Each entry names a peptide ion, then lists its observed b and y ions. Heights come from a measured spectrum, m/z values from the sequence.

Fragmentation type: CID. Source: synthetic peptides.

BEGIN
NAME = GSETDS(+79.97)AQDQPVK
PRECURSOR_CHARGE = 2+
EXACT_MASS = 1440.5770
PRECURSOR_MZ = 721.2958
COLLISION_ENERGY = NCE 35
246.181   20 [y2];
274.103   20 [b3];
343.234   999 [y3];
357.693   10 [y6++];
375.151   80 [b4];
471.293   300 [y4];
476.710   10 [y8++];
490.178   70 [b5];
534.224   20 [y9++];
584.748   240 [y10++];
586.320   500 [y5];
649.269   150 [y11++];
657.176   130 [b6];
692.785   110 [y12++];
714.378   190 [y6];
728.213   30 [b7];
785.415   100 [y7];
856.272   60 [b8];
952.414   270 [y8];
971.299   260 [b9];
1067.441   330 [y9];
1099.358   340 [b10];
1168.488   190 [y10];
1196.410   20 [b11];
1295.479   240 [b12]
END

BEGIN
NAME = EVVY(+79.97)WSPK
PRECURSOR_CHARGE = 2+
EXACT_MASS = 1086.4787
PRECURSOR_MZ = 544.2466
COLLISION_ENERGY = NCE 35
229.118   30 [b2];
244.166   40 [y2];
328.187   10 [b3];
331.198   200 [y3];
430.191   999 [y6++];
517.277   230 [y4];
760.307   240 [y5];
859.375   120 [y6];
958.443   30 [y7]
END

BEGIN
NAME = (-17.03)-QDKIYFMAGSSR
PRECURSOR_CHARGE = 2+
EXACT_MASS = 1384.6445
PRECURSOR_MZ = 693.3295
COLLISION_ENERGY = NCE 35
262.151   10 [y2];
349.183   10 [y3];
355.161   50 [b3];
406.204   140 [y4];
468.245   370 [b4];
477.242   240 [y5];
519.242   10 [b9++];
580.300   130 [y10++];
608.282   370 [y6];
631.309   190 [b5];
755.350   589 [y7];
778.377   100 [b6];
909.417   70 [b7];
918.414   999 [y8];
980.455   50 [b8];
1031.498   150 [y9]
END

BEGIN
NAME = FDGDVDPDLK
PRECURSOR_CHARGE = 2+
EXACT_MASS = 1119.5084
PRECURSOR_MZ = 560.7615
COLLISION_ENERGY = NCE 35
260.197   150 [y2];
263.103   350 [b2];
320.124   60 [b3];
343.690   40 [y6++];
375.224   30 [y3];
429.714   100 [y8++];
435.151   280 [b4];
472.277   679 [y4];
534.219   250 [b5];
587.304   609 [y5];
649.246   380 [b6];
686.372   490 [y6];
746.299   10 [b7];
801.399   90 [y7];
858.420   999 [y8];
861.326   210 [b8];
973.447   160 [y9];
974.410   110 [b9]
END